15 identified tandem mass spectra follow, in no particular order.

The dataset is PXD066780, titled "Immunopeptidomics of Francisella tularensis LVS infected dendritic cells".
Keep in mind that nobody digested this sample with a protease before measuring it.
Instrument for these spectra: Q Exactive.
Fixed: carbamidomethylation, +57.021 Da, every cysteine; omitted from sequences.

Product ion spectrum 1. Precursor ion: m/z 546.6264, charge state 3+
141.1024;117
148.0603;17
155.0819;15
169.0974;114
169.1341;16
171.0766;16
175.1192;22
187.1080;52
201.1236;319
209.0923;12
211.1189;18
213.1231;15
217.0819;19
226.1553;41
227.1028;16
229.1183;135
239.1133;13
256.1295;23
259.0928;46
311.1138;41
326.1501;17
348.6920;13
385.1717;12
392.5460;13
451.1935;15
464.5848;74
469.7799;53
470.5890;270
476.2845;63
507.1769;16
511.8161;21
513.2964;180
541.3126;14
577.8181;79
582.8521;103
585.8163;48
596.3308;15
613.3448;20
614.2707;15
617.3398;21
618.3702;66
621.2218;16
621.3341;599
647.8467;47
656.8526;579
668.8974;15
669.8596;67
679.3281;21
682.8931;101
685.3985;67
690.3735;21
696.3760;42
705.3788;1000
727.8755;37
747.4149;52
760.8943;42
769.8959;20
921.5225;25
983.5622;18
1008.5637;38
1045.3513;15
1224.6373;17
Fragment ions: y7 = 685.40; y9++ = 469.78; y10++ = 513.30; y11++ = 577.82; y12++ = 621.33; y13++ = 656.85; y14++ = 705.38; y14+++ = 470.59; y15++ = 769.90; b2 = 229.12; y9-NH3 = 921.52; y10-NH3 = 1008.56; y12-NH3 = 1224.64; y13-H2O++ = 647.85; y14-H2O++ = 696.38; y15-H2O++ = 760.89; a2 = 201.12; int. PA-CO = 141.10; int. PA = 169.10; int. EP-H2O = 209.09; int. SE = 217.08; int. EP = 227.10; int. PAS = 256.13; int. EPAS = 385.17
Top candidate: VEPASESPRPALARSA [0.99]
Error: +2.5 ppm | Organism: Mus musculus

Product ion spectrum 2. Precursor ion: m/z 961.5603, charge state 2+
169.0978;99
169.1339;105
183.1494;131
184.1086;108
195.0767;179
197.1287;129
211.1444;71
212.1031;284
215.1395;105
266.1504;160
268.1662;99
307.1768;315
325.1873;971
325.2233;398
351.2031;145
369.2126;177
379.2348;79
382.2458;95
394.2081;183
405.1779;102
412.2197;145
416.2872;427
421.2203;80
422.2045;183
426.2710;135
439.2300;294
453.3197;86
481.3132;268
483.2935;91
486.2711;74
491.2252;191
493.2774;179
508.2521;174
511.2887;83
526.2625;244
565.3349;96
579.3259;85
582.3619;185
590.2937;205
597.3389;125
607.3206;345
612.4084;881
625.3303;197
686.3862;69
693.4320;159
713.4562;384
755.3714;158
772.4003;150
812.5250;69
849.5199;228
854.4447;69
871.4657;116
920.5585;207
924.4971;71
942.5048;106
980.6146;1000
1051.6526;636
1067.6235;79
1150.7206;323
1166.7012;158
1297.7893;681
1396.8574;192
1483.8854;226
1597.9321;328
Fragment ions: y4 = 416.29; y6 = 612.41; y7 = 713.46; y8 = 812.53; y10 = 980.61; y11 = 1051.65; y12 = 1150.72; y13 = 1297.79; y14 = 1396.86; y15 = 1483.89; y16 = 1597.93; b2 = 212.10; b3 = 325.19; b4 = 439.23; b5 = 526.26; b6 = 625.33; b7 = 772.40; b8 = 871.47; b9 = 942.50; b2-NH3 = 195.08; b3-H2O = 307.18; b4-H2O = 421.22; b4-NH3 = 422.20; b5-H2O = 508.25; b6-H2O = 607.32; b7-NH3 = 755.37; b8-NH3 = 854.44; b9-H2O = 924.50; a2 = 184.11; a6 = 597.34; int. AP = 169.10; int. PV-CO = 169.13; int. PL-CO = 183.15; int. PV = 197.13; int. PL = 211.14; int. VAP = 268.17; int. PVK = 325.22; int. PAVT = 369.21; int. PVKG = 382.25; int. PLNS = 412.22; int. TPVK = 426.27; int. PVKGV = 481.31; int. PLNSV = 511.29; int. PAVTPV = 565.33
Top candidate: NPLNSVFVAPAVTPVKGVL [0.99]
Error: +1.2 ppm | Organism: Mus musculus

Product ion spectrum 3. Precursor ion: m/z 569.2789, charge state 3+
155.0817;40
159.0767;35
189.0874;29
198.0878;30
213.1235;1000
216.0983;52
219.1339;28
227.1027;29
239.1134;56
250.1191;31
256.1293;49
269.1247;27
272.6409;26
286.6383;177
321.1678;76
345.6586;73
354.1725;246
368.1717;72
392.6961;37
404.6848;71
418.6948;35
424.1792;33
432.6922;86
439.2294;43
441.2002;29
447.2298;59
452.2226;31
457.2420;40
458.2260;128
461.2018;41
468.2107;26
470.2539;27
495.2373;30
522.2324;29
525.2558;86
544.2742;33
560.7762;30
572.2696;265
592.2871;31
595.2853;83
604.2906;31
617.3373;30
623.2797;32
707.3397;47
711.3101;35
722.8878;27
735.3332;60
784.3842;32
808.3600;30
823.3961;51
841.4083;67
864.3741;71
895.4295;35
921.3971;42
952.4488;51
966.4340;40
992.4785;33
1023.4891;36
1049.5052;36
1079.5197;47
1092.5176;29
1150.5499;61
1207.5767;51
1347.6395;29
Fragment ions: y2 = 213.12; b2 = 159.08; b3 = 256.13; b9 = 966.43; b10 = 1079.52; b11 = 1150.55; b12 = 1207.58; b12++ = 604.29; b6-H2O = 595.29; b14-H2O = 1347.64; int. GAS-H2O = 198.09; int. GAS = 216.10; int. PPYH = 495.24; int. PPPYH = 592.29; int. PPYHES = 711.31
Top candidate: TGPPPYHESLAGASQPP [0.90]
Error: +2.4 ppm | Organism: Mus musculus

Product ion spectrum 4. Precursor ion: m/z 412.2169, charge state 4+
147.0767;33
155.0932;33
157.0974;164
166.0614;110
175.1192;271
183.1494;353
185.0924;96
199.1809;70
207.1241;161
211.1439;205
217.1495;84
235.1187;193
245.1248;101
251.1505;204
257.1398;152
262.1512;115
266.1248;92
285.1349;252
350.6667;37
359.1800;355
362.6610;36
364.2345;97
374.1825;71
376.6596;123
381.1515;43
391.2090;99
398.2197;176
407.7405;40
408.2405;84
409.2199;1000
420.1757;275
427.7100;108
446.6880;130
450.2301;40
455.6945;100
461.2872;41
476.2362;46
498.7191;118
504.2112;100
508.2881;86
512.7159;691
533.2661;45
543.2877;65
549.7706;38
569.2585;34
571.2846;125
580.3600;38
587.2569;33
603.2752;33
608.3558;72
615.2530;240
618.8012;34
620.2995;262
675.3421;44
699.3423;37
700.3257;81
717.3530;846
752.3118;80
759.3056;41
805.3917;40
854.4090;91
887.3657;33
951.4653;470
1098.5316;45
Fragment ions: y1 = 147.08; y4 = 533.27; y5 = 620.30; y6 = 717.35; y6++ = 359.18; y7 = 854.41; y7++ = 427.71; y8 = 951.47; y8++ = 476.24; y9 = 1098.53; y9++ = 549.77; y11+++ = 450.23; b2 = 185.09; y5-NH3 = 603.28; y6-H2O = 699.34; y6-NH3 = 700.33; y6-NH3++ = 350.67; a2 = 157.10; int. IIH = 364.23; int. IHF = 398.22; int. PIIH = 461.29; int. PSRTE = 571.28; int. PIIHF = 608.36
Top candidate: SPIIHFPHPSRTEQ [0.99]
Error: +0.8 ppm | Organism: Mus musculus

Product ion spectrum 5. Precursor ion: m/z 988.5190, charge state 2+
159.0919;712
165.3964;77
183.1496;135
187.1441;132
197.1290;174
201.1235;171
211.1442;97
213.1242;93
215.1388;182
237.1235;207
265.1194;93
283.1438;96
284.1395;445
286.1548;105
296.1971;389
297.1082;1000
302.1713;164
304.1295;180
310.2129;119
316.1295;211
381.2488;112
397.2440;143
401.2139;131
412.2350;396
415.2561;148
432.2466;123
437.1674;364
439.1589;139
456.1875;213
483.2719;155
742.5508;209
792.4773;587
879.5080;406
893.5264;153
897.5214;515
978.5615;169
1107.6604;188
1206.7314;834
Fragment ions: y2 = 297.11; b2 = 215.14; b4 = 415.26; b8 = 897.52; b10 = 1107.66; b11 = 1206.73; y4-H2O = 437.17; b2-H2O = 197.13; b3-H2O = 296.20; b4-H2O = 397.24; b8-H2O = 879.51; a2 = 187.14; int. PI-CO = 183.15; int. TV = 201.12; int. PI = 211.14; int. TY-CO = 237.12; int. TY = 265.12; int. PW = 284.14; int. VW = 286.15; int. TVT = 302.17; int. PIV = 310.21; int. WE = 316.13; int. APIV = 381.25; int. PWK = 412.24; int. PWKA = 483.27; imm W = 159.09
Top candidate: LTVTPWKAPIVWEGTYD [0.90]
Error: +7.2 ppm | Organism: Mus musculus

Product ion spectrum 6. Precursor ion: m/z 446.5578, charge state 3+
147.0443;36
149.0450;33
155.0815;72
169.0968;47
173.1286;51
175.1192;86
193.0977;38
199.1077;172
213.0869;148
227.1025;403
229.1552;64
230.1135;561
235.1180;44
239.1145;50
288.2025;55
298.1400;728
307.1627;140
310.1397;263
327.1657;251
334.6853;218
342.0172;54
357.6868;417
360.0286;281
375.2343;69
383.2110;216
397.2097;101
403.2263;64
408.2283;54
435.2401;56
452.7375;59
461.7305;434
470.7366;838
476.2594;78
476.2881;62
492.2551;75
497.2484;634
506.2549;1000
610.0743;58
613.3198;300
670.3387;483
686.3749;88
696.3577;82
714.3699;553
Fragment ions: y2 = 230.11; y3 = 327.17; b4 = 476.26; b5 = 613.32; b5++ = 307.16; b6 = 714.37; b6++ = 357.69; b8++ = 470.74; b9++ = 506.25; y2-NH3 = 213.09; y3-NH3 = 310.14; b6-H2O = 696.36; b7-H2O++ = 397.21; b8-H2O++ = 461.73; b9-H2O++ = 497.25; a6 = 686.37; int. AP = 169.10; int. TP = 199.11; int. PE = 227.10; int. HT = 239.11; int. PEA = 298.14
Top candidate: RATFHTPEAPPN [0.99]
Error: -0.6 ppm

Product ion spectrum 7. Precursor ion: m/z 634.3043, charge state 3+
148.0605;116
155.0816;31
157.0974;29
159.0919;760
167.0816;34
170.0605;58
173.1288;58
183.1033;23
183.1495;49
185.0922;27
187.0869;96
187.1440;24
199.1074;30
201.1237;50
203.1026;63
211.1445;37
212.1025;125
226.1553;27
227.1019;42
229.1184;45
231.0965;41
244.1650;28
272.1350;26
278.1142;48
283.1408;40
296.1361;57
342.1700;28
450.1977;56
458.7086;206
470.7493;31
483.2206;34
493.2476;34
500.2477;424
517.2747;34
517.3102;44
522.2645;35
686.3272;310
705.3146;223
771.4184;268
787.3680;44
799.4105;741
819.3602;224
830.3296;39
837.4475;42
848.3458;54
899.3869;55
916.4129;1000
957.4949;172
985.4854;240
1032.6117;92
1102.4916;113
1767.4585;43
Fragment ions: y1 = 148.06; y6 = 705.31; y7 = 819.36; y8 = 916.41; y8++ = 458.71; y9 = 1102.49; b2 = 272.14; b4 = 500.25; b5 = 686.33; b6 = 799.41; b7 = 985.49; b7++ = 493.25; y8-NH3 = 899.39; y8-NH3++ = 450.20; b4-NH3 = 483.22; a6 = 771.42; a7 = 957.49; int. DL-CO = 201.12; int. PN = 212.10; int. DL = 229.12; int. PNA = 283.14; imm W = 159.09
Top candidate: RDLDWLWPNAQRDSE [0.99]
Error: +2.5 ppm | Organism: Mus musculus

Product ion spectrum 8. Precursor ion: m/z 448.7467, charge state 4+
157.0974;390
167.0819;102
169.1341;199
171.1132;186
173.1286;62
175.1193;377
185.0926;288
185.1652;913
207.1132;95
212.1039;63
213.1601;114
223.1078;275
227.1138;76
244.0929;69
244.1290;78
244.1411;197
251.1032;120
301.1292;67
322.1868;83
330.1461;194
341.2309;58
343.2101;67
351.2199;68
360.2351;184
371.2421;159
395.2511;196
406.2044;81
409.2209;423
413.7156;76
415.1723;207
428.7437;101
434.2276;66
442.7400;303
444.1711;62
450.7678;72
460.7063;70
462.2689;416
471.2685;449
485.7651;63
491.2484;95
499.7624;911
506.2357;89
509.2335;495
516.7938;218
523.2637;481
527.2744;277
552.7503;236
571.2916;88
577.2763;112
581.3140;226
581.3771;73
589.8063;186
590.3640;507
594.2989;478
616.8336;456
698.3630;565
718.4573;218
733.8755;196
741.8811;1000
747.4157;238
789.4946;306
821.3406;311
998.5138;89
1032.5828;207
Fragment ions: y4 = 462.27; y5 = 590.36; y6 = 718.46; y7 = 789.49; y7++ = 395.25; y9 = 1032.58; y9++ = 516.79; y10++ = 581.31; y11++ = 616.83; y12++ = 698.36; y13++ = 741.88; y14+++ = 527.27; b2 = 213.16; y6-NH3++ = 351.22; y8-H2O++ = 450.77; a2 = 185.17; int. AENE = 444.17
Top candidate: LVPSYAENEAKKSRSL [0.99]
Error: +2.8 ppm | Organism: Mus musculus

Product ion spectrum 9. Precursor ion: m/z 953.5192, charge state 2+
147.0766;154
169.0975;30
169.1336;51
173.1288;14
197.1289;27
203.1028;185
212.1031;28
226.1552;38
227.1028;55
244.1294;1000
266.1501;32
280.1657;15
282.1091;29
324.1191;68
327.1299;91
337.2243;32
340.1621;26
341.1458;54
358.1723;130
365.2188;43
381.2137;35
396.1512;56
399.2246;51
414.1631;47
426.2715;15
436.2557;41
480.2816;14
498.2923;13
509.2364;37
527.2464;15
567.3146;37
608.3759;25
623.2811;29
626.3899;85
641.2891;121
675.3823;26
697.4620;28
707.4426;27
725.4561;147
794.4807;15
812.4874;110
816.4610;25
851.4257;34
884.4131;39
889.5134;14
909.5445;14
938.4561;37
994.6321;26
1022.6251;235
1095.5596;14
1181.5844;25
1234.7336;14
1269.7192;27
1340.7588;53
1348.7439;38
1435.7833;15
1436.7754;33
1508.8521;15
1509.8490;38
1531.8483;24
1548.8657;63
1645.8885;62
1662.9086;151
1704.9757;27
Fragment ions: y1 = 147.08; y2 = 244.13; y3 = 358.17; y8 = 884.41; y11 = 1181.58; b2 = 226.16; b4 = 426.27; b6 = 626.39; b7 = 725.46; b8 = 812.49; b9 = 909.54; b10 = 1022.63; b13 = 1348.74; b14 = 1435.78; b15 = 1548.87; b16 = 1662.91; y2-NH3 = 227.10; y3-H2O = 340.16; y3-NH3 = 341.15; b6-H2O = 608.38; b7-H2O = 707.44; b8-H2O = 794.48; b15-NH3 = 1531.85; b16-NH3 = 1645.89; a7 = 697.46; a10 = 994.63; int. PN = 212.10; int. PND = 327.13; int. PTVT = 399.22; int. PNDS = 414.16; int. PTVTV = 498.29; int. PNDSI = 527.25; int. PNDSIN = 641.29
Top candidate: KPTVTVVSPLPNDSINPQ [0.99]
Error: +1.6 ppm | Organism: Mus musculus

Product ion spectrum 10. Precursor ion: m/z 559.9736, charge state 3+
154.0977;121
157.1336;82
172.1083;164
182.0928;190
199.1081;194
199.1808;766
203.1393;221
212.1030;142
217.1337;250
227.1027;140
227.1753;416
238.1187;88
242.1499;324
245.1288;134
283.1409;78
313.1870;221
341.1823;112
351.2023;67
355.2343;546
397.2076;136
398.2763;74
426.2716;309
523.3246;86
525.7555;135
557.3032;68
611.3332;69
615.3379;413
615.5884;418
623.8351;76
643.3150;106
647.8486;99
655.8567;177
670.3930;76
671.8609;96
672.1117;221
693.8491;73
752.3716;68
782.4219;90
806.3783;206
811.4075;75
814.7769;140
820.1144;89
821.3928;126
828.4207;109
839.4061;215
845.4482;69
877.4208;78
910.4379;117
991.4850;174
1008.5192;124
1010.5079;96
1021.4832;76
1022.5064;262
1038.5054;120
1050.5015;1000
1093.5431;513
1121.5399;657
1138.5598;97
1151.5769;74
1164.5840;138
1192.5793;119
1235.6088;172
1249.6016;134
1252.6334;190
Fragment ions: y2 = 203.14; y8 = 845.45; y9 = 1008.52; y11 = 1252.63; b2 = 227.18; b3 = 355.23; b4 = 426.27; b5 = 523.32; b6 = 670.39; y4-NH3 = 397.21; y8-NH3 = 828.42; y9-NH3 = 991.49; y10-NH3 = 1138.56; y11-NH3 = 1235.61; b11-H2O++ = 623.84; a2 = 199.18; a4 = 398.28; int. PNA = 283.14; int. LQA = 313.19; int. PFYTRS = 752.37
Top candidate: ILQAPFYTRSSPNAL [0.99]
Error: +6.2 ppm | Organism: Mus musculus

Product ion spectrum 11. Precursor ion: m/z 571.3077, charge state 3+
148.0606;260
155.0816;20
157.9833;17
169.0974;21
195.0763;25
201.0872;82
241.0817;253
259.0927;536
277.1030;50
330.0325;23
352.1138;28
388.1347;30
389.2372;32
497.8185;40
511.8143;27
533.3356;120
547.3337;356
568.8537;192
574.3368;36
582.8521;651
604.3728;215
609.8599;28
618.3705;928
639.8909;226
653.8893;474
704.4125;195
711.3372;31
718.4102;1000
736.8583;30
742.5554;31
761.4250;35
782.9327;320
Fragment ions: y1 = 148.06; y2 = 277.10; b10++ = 511.81; b11++ = 547.33; b12++ = 582.85; b13++ = 618.37; b14++ = 653.89; b15++ = 718.41; b16++ = 782.93; y2-H2O = 259.09; y3-H2O = 388.13; b12-NH3++ = 574.34; b13-NH3++ = 609.86; int. PA = 169.10; int. AE = 201.09
Top candidate: AKRRAVATPAAAAAEEE [0.90]
Error: -0.0 ppm | Organism: Mus musculus

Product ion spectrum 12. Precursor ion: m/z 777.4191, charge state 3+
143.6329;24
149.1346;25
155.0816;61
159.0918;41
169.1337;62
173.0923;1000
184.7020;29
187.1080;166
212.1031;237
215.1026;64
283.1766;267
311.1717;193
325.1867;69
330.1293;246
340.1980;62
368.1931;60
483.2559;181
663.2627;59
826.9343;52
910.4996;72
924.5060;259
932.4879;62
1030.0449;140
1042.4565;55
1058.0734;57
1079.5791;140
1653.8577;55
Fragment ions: y2 = 173.09; y6 = 483.26; b2 = 215.10; b3 = 330.13; b6 = 663.26; b17++ = 924.51; b20++ = 1030.04; b21++ = 1079.58; y2-H2O = 155.08; y4-H2O = 311.17; a2 = 187.11; int. PGG = 212.10; int. PGGVG = 368.19
Top candidate: DVDFEGVKKKAGYITPVPGGVGP [0.90]
Error: +1.6 ppm | Organism: Mus musculus

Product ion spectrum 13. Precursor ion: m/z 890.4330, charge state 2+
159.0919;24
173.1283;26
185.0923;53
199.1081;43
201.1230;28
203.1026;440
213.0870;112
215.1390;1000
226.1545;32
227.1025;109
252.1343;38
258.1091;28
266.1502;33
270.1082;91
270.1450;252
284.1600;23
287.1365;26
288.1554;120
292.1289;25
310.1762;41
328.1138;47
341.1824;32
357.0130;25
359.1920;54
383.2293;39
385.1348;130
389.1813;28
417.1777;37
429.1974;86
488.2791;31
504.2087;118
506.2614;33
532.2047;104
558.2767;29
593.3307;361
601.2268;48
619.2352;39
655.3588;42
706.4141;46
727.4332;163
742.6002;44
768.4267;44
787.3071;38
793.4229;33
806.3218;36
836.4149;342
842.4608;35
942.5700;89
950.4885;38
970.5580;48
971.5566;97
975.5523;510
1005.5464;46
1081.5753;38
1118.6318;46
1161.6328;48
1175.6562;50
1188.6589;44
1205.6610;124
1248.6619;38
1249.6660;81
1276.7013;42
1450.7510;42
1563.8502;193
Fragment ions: y2 = 310.18; y5 = 593.33; y6 = 706.41; y9 = 975.55; y9++ = 488.28; y10 = 1161.63; y11 = 1248.66; b2 = 213.09; b3 = 328.11; b4 = 385.13; b5 = 532.20; b6 = 619.24; b6-H2O = 601.23; b7-H2O = 787.31; a2 = 185.09; a5 = 504.21; int. PAT-H2O = 252.13; int. PSV-H2O = 266.15; int. PDG = 270.11; int. PAT = 270.15; int. PSV = 284.16; int. GFS = 292.13; int. PATL = 383.23; int. PDGF = 417.18; imm W = 159.09
Top candidate: DPDGFSWPATLPSVYK [0.99]
Error: -0.1 ppm | Organism: Mus musculus

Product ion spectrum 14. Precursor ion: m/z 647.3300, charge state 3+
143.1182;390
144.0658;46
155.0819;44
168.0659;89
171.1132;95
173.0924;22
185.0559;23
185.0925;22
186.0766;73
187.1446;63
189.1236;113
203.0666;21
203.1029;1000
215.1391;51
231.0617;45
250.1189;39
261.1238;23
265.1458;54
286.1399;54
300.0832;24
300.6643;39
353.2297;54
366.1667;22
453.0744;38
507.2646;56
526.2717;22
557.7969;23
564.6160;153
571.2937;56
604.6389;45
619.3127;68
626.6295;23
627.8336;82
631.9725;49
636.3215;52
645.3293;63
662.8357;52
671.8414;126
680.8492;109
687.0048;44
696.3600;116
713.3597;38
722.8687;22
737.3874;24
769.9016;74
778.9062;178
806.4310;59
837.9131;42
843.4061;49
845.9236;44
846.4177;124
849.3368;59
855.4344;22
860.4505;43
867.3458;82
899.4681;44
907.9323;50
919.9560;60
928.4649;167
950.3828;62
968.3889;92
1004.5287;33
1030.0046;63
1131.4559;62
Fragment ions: y2 = 203.10; y3 = 366.17; b3 = 353.23; b9 = 1004.53; b12++ = 645.33; b13++ = 680.85; b14++ = 737.39; y2-H2O = 185.09; b12-H2O++ = 636.32; b13-H2O++ = 671.84; b15-H2O++ = 778.91; int. PST = 286.14
Top candidate: RPVKESYSGPSTALTYPS [0.90]
Error: -0.3 ppm | Organism: Mus musculus

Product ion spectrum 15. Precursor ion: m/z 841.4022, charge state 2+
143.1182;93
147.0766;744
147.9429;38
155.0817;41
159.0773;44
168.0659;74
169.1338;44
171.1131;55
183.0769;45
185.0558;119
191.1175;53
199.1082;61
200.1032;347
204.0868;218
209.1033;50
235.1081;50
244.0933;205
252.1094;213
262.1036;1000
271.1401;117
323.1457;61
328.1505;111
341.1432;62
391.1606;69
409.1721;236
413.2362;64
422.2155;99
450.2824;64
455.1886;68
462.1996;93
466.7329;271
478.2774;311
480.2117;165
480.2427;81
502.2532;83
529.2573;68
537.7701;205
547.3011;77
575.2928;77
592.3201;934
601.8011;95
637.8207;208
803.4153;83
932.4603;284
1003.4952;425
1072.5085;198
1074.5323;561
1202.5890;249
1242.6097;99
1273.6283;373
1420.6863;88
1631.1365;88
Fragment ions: y1 = 147.08; y2 = 262.10; y3 = 409.17; y4 = 480.21; b2 = 171.11; b5 = 478.28; b6 = 592.32; b8 = 803.42; b9 = 932.46; b9++ = 466.73; b10 = 1003.50; b10++ = 502.25; b11 = 1074.53; b11++ = 537.77; b12 = 1202.59; b12++ = 601.80; b13 = 1273.63; b14 = 1420.69; y2-H2O = 244.09; y3-H2O = 391.16; y4-H2O = 462.20; b6-NH3 = 575.29; b11-NH3++ = 529.26; a2 = 143.12; a5 = 450.28; int. AQ = 200.10; int. AH = 209.10; int. HN = 252.11; int. AAQ = 271.14; int. AHN = 323.15; int. PNE = 341.14; int. VAHN = 422.22; int. NPNE = 455.19
Top candidate: GIVAHNPNEAAQAFDQ [0.99]
Error: +2.5 ppm | Organism: Francisella tularensis